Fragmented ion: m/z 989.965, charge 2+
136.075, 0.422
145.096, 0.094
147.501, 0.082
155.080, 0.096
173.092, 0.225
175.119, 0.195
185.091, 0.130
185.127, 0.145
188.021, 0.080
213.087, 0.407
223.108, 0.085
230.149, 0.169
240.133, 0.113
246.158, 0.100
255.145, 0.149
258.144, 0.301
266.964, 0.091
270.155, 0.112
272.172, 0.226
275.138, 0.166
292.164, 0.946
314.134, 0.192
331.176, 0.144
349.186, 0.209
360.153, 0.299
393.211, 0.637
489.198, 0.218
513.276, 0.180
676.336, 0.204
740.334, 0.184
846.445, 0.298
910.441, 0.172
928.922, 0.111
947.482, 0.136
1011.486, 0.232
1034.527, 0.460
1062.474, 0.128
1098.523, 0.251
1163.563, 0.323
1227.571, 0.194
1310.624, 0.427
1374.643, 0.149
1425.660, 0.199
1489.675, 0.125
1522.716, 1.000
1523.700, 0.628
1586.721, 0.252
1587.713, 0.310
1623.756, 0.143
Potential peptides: {"YKTPDFESTGLYSAM(ox)PR": 0.99}
Modified residues: oxidation on M15; Chemical formula: C88H131N21O29S; Theoretical neutral mass: 1977.9142 Da; Share of listed intensity explained: 70%; Bonds covered: 11 of 16; Protein's organism: Mus musculus; Measured neutral mass: 1977.915 Da
Assigned peaks:
1522.716 → y14-CH4SO
292.164 → b2
393.211 → b3
1034.527 → y10-CH4SO
1310.624 → y12-CH4SO
136.075 → imm Y
1163.563 → y11-CH4SO
1587.713 → y14 13C
360.153 → int. PDF
846.445 → y8-CH4SO
1586.721 → y14
1098.523 → y10
1011.486 → y9
272.172 → y2
489.198 → int. PDFE
676.336 → y6-CH4SO
1425.660 → y13-CH4SO
175.119 → y1
1227.571 → y11
314.134 → int. TPD
740.334 → y6
513.276 → y5-CH4SO
910.441 → y8
275.138 → b2-NH3
255.145 → y2-NH3
1374.643 → y12
1623.756 → y15-CH4SO
1489.675 → b13

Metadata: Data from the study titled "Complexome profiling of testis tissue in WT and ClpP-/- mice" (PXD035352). Species sampled: Mus musculus. Experimental condition: run type: fraction series; material: testis mitochondria; genotype: ClpP knockout; extract: digitonin-solubilised mitochondrial complexes, blue native gel slice. Protein digestion was performed with trypsin. Measured on Q Exactive (HCD).